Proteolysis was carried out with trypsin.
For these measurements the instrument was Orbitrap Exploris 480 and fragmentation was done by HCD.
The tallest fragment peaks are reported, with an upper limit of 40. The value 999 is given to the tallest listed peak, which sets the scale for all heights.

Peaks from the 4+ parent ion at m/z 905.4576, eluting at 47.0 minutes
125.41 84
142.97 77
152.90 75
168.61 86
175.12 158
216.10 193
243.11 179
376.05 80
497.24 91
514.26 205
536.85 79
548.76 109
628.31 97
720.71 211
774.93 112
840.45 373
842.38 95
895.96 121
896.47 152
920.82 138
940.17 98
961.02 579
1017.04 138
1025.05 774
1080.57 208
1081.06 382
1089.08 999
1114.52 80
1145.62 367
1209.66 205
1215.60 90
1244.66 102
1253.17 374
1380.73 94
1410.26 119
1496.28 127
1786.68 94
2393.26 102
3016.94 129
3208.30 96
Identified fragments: 175.12 -> y1+ +R, 774.93 -> y13++, 840.45 -> y14++ +M, 961.02 -> y16++ +LQ, 1025.05 -> y17++ +Q, 1089.08 -> y18++ +Q, 1145.62 -> y19++ +L, 1209.66 -> y20++ +Q, 1253.17 -> y21++ +S, 1380.73 -> y24++ +PSA, 920.82 -> y24+++, 1496.28 -> y27++ +SSG, 216.10 -> b3+ +SAG, 514.26 -> b6+ +GQL, 628.31 -> b7+ +N, 1114.52 -> b13+, 895.96 -> y15-NH3++, 1080.57 -> y18-NH3++, 1244.66 -> y21-NH3++, 497.24 -> b6-NH3+, 842.38 -> b10-NH3+, 243.11 -> internal GGQ, 896.47 -> y15-NH3++ iso1, 1081.06 -> y18-NH3++ iso1
Ranked matches:
#1 SAGGQLNSSGPSASQLQQLQMQLQLERQHAQAAR | very likely, 90%
Modified residues: none
Elemental formula: C148H248N52O52S
Monoisotopic mass: 3617.8081 Da
Precursor error: -1.9 ppm
Explained intensity: 79%
Bonds covered: 13 of 33
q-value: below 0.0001
Order not shown by the fragments: S1-G3, G4-L6, S8-G10, P11-A13, L19-Q20, Q22-A33